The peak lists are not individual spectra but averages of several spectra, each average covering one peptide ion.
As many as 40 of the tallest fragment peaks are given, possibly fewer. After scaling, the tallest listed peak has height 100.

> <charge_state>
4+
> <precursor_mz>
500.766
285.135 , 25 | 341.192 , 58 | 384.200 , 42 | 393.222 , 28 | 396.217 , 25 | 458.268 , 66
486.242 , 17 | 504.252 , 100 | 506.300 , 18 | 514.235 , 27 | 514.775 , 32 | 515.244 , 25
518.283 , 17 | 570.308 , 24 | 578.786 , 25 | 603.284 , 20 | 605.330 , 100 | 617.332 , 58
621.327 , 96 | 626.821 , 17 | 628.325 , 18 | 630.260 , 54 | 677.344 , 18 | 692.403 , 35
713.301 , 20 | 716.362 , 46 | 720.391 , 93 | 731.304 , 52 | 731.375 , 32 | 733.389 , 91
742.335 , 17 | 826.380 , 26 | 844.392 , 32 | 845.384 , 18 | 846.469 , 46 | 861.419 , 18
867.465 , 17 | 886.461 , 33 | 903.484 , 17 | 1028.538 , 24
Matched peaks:
y3 +GHK 341.19
y4 +Y 504.25
y5 +L 617.33
y6 +N 731.38
y9 +PSL 1028.54
y9(2+) 514.78
b3 +VFH 384.20
b4 +M 515.24
b5 +D 630.26
b6 +T 731.30
b7 +L 844.39
b10(2+) +KPS 578.79
y4-H2O 486.24
y10-NH3(2+) 570.31
b6-H2O 713.30
b7-H2O 826.38
b11-NH3(2+) 626.82
int. FH 285.14
b7 iso1 845.38
ID: VFHMDTLKPSLNLYGHK
Probability correct: 99%
Runners-up: -
Modifications: none
Calculated monoisotopic mass: 1999.0350 Da
Backbone bonds with an ion: 11 of 16

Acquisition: The biological source of the sample is Zea mays. Fragmented using CID.